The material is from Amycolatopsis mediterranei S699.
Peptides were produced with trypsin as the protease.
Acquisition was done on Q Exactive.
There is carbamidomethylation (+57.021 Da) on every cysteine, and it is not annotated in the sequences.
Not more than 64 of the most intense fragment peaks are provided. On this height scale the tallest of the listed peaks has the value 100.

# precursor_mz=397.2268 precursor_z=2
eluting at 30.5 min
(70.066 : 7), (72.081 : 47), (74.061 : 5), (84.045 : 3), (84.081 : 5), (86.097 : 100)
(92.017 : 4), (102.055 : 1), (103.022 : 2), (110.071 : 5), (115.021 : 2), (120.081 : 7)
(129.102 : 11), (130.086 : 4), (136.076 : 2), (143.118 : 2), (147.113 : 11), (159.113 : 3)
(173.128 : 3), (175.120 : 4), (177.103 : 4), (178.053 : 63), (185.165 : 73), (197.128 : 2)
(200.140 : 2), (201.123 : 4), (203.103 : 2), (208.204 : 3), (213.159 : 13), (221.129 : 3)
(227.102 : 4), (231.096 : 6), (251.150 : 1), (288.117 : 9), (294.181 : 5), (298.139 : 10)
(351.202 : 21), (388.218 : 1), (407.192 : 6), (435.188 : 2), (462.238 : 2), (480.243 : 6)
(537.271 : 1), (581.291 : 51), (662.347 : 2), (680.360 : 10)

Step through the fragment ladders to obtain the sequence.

Precursor neutral mass is 792.439 Da (m/z 397.2268, charge state 2+).

y series (read from the C-terminus; start 19.018, water plus a proton):
y1 147.113: +128.095 = K
y2 294.181: +147.068 = F
y3 351.202: +57.021 = G
y4 480.243: +129.041 = E
y5 581.291: +101.048 = T
y6 680.360: +99.069 = V
From the last y ion up to MH+: 113.09 = L/I

So the match is LVTEGFK, and its mass works out to 792.438 Da. The mass differences alone cannot distinguish L from I.

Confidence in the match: 99%
Peak annotations: y1 = 147.113; y2 = 294.181; y3 = 351.202; y4 = 480.243; y5 = 581.291; y6 = 680.360; b2 = 213.159; y1-H2O = 129.102; y1-NH3 = 130.086; y4-H2O = 462.238; y6-H2O = 662.347; a2 = 185.165; precursor-H2O++ = 388.218; internal VT-CO = 173.128; internal VT = 201.123; internal TE-CO = 203.103; internal TE = 231.096; internal TEG = 288.117; internal TEGF = 435.188; Imm-V = 72.081; Imm-T = 74.061; Imm-E-H2O = 84.045; Imm-K-NH3 = 84.081; Imm-L/I = 86.097; Imm-E = 102.055; Imm-F = 120.081